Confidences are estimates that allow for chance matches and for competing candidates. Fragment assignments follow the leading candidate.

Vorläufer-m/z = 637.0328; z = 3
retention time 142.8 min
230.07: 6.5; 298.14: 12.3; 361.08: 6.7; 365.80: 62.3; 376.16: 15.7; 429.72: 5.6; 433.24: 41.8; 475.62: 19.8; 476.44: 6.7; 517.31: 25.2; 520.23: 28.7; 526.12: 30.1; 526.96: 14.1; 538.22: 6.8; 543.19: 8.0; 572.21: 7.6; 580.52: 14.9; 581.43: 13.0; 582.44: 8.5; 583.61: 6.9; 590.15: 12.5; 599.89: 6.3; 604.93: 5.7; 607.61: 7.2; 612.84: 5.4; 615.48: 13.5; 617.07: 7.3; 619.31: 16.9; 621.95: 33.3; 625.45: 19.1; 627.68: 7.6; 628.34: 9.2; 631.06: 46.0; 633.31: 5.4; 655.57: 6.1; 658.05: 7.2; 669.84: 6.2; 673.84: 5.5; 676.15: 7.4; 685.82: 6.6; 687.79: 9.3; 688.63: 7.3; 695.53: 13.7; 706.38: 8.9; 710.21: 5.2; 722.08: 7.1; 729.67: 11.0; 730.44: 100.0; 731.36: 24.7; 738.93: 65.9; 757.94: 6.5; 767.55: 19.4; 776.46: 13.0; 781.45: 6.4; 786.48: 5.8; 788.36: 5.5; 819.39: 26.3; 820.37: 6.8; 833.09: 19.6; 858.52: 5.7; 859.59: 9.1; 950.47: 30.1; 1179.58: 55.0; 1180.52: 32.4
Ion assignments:
376.16,y_1 +K[TMT6plex]
433.24,y_2 +G
520.23,y_3 +S
633.31,y_4 +L
730.44,y_5 +P
365.80,y_5^2
858.52,y_6 +Q
429.72,y_6^2
543.19,b_3 +[TMT6plex]-VDV
706.38,b_4 +Y
819.39,b_5 +I
950.47,b_6 +M
475.62,b_6^2
526.12,b_7^2 +T
1179.58,b_8 +Q
590.15,b_8^2
695.53,b_10^2 +PL
738.93,b_11^2 +S
767.55,b_12^2 +G
517.31,b_7-H2O^2
631.06,precursor-H2O^3
731.36,y_5+i
820.37,b_5+i
1180.52,b_8+i
Top candidate: [TMT6plex]-VDVYIMTQPLSGK[TMT6plex]
Conf.: near certain, 99%
Modifications: a TMT 6/10/11-plex tag on the N-terminus and a TMT 6/10/11-plex tag on K13
Formula: C81[13C]8H147N17[15N]2O24S
Intensity explained: 64%
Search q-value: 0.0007
Protein's organism: Homo sapiens
Neutral mass: 1908.077 Da
Stretches of unproven order: V1-V3

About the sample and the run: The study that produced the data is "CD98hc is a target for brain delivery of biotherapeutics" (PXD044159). Sample species: Homo sapiens. The proteins underwent trypsin digestion. MS/MS on Orbitrap Fusion, fragmentation by CID. Fragment m/z values are accurate only to about 0.5.